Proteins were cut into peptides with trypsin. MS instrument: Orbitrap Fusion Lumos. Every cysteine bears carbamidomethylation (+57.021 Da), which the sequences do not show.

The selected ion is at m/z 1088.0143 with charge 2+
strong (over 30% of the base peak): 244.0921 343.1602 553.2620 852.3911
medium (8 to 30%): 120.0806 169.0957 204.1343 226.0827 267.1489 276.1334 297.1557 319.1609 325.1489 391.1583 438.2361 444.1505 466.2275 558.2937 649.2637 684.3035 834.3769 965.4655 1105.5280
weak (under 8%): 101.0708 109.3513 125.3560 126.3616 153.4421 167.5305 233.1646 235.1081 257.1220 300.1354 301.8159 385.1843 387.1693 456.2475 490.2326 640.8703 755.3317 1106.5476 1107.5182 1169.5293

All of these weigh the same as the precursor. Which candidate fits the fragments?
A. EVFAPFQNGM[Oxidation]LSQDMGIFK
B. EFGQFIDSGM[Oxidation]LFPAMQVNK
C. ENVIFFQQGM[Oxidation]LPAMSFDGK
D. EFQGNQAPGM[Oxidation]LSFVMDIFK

The answer is C. The counts of b and y ions that match are 0 for A, 0 for B, 12 for C and 0 for D.

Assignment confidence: 99%
Matched peaks: {"204.1343": "y2", "319.1609": "y3", "466.2275": "y4", "553.2620": "y5", "684.3035": "y6", "755.3317": "y7", "852.3911": "y8", "965.4655": "y9", "1169.5293": "y11", "244.0921": "b2", "343.1602": "b3", "456.2475": "b4", "834.3769": "y8-H2O", "1105.5280": "y11-CH4SO", "226.0827": "b2-H2O", "325.1489": "b3-H2O", "438.2361": "b4-H2O", "169.0957": "internal-PA", "235.1081": "internal-SF", "257.1220": "internal-QQ", "276.1334": "internal-FQ", "300.1354": "internal-PAM", "387.1693": "internal-PAMS", "649.2637": "internal-PAMSFD", "101.0708": "imm. Q", "120.0806": "imm. F"}